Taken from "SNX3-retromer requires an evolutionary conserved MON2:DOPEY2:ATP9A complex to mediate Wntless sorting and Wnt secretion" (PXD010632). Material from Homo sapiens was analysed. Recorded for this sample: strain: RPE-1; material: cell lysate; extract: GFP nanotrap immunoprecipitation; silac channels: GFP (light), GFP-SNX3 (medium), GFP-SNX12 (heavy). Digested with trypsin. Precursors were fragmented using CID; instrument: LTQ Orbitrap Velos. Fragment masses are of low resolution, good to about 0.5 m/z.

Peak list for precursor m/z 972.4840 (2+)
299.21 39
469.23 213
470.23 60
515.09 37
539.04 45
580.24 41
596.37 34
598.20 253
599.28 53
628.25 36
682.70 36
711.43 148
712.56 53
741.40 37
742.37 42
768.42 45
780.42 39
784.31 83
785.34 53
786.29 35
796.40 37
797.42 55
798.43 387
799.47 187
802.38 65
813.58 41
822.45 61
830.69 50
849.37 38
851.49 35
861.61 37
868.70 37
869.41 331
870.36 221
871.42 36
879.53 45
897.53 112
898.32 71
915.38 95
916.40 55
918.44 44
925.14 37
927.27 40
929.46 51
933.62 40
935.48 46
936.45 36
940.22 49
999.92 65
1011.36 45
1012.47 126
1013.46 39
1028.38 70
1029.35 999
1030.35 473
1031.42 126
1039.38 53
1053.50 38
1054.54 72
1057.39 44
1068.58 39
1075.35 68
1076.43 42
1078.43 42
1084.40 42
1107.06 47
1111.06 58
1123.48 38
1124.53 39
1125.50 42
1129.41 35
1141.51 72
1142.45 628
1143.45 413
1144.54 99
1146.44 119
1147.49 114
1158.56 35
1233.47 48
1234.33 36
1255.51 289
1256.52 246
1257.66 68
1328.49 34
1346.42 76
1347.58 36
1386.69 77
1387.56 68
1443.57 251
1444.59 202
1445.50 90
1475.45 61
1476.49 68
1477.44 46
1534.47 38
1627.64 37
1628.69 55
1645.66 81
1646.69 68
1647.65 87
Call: GVESQGMLLC(cam)ASIEGINR(+10) - high, 99%
Modifications: carbamidomethylation on C10 and a heavy SILAC label on R18; Formula: C73[13C]6H136N20[15N]4O28S2; Calculated mass: 1942.9480 Da; Precursor mass error: +2.8 ppm; Matched intensity: 72%; Backbone bonds with an ion: 11 of 17; Protein match: Tyrosine--tRNA ligase, cytoplasmic (YARS1, P54577); Position in protein: 433-450; Taxon: Homo sapiens; Residues whose order the peaks leave open: G1-Q5, G15-I16, N17-R18
Peak labels:
299.21 y2
469.23 y4
598.20 y5
711.43 y6
798.43 y7
869.41 y8
1029.35 y9
1142.45 y10
1255.51 y11
1386.69 y12
1443.57 y13
802.38 b8
915.38 b9
1075.35 b10
1146.44 b11
1233.47 b12
1346.42 b13
1645.66 b16
580.24 y5-H2O
780.42 y7-H2O
1011.36 y9-H2O
1012.47 y9-NH3
1124.53 y10-H2O
1125.50 y10-NH3
784.31 b8-H2O
897.53 b9-H2O
1057.39 b10-H2O
1129.41 b11-NH3
1328.49 b13-H2O
1627.64 b16-H2O
1628.69 b16-NH3
470.23 y4 13C
599.28 y5 13C
712.56 y6 13C
799.47 y7 13C
870.36 y8 13C
916.40 b9 13C
1013.46 y9-NH3 13C
1030.35 y9 13C
1076.43 b10 13C
1143.45 y10 13C
1234.33 b12 13C
1256.52 y11 13C
1347.58 b13 13C
1387.56 y12 13C
1444.59 y13 13C
1646.69 b16 13C